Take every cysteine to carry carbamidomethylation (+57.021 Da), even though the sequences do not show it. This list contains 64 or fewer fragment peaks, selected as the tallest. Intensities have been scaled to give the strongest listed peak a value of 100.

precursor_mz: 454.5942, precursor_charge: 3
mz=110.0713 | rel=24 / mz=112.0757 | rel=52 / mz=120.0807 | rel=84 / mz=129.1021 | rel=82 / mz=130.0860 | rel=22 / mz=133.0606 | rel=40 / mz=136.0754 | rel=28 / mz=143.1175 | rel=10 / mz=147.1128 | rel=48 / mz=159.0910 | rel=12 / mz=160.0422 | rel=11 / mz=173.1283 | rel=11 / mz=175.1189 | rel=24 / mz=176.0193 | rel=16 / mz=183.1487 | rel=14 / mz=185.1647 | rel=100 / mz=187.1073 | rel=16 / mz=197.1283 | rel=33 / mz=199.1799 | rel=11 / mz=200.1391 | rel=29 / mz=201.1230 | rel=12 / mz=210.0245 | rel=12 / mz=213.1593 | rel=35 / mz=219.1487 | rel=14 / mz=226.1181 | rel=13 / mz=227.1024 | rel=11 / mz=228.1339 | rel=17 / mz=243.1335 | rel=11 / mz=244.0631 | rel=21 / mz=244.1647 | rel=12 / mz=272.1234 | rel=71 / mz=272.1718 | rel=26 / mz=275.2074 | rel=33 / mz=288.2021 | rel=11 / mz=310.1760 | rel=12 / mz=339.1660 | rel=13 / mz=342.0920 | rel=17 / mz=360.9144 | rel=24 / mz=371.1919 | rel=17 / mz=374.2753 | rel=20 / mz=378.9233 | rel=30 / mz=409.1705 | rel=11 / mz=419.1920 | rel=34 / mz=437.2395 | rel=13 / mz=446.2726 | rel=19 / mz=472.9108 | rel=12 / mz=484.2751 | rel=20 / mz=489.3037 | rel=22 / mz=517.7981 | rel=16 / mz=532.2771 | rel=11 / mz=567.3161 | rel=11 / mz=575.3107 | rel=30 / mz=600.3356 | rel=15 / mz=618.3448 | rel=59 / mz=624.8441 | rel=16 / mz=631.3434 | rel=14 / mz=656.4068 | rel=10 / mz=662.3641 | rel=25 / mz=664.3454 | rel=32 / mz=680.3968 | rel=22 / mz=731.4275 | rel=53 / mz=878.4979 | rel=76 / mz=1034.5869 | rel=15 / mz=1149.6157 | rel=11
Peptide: LVDK[Formyl]FLEDVKK, fairly high, 90%
Formula: C63H104N14O19
Monoisotopic mass: 1360.7602 Da
Precursor error: +0.4 ppm
Share of listed intensity explained: 57%
Taxon: Homo sapiens
Residues whose order the peaks leave open: none
Matched peaks:
147.1128,y1
275.2074,y2
374.2753,y3
489.3037,y4
618.3448,y5
731.4275,y6
878.4979,y7
1034.5869,y8
517.7981,y8^2+
1149.6157,y9
575.3107,y9^2+
624.8441,y10^2+
213.1593,b2
484.2751,b4
631.3434,b5
437.2395,b7^2+
129.1021,y1-H2O
130.0860,y1-NH3
600.3356,y5-H2O
310.1760,b3-H2O
185.1647,a2
243.1335,internal-LE
272.1234,internal-DK[Formyl]
371.1919,internal-VDK[Formyl]
419.1920,internal-DK[Formyl]F
532.2771,internal-DK[Formyl]FL
120.0807,imm F

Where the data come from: The biological source of the sample is Homo sapiens. Sample details: material: laser-microdissected glomeruli from FFPE kidney allograft biopsy. Proteolysis was carried out with trypsin. Instrument = Orbitrap Fusion Lumos.